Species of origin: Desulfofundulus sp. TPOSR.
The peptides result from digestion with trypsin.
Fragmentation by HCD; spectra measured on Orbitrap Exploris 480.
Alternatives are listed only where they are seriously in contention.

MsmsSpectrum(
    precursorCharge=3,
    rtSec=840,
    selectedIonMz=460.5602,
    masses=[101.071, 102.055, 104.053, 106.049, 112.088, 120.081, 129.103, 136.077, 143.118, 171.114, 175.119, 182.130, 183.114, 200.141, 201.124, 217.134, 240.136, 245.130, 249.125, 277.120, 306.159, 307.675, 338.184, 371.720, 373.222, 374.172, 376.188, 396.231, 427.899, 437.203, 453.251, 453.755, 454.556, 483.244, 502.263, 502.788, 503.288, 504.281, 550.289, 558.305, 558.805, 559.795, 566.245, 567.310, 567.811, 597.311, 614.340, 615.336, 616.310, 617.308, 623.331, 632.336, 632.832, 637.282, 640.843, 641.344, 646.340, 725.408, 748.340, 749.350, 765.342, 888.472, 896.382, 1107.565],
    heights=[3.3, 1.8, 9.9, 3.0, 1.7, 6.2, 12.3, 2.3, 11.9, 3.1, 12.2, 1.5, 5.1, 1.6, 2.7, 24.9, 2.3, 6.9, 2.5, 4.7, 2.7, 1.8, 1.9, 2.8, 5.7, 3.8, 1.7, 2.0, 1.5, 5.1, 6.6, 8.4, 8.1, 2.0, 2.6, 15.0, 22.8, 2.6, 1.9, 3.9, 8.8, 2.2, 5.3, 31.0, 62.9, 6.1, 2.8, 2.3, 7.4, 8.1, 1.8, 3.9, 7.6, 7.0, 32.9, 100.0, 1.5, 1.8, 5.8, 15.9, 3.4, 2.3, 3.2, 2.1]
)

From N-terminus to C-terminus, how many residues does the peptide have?
A total of 11 residues.

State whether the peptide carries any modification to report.
None.

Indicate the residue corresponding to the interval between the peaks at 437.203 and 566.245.
The separation is 129.042, consistent with glutamate (E) at residue mass 129.043.

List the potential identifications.
  QVQKMQAEMMR (firm)

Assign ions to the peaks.
- 175.12: y1
- 104.05: immonium M
- 454.56: p-18^3+
- 637.28: y5
- 566.25: y4
- 437.20: y3
- 374.17: y6-18^2+
- 765.34: y6
- 101.07: a1
- 896.38: y7
- 306.16: y2
- 615.34: b5
- 338.18: b3-18
- 102.06: immonium E
- 112.09: immonium R-17
- 200.14: a2

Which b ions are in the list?
b5.

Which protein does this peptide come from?
Nucleoid-associated protein GFC01_08300 (GFC01_08300, A0A6N7IQS1, Desulfofundulus thermobenzoicus), residues 15 to 25; number of other genes with the same peptide: 1.

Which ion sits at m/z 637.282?
The annotation at m/z 637.282 is y5, which stands for the last 5 residues (AEMMR), charge 1+.

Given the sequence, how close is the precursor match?
Computed m/z 460.5579, giving +4.9 ppm error.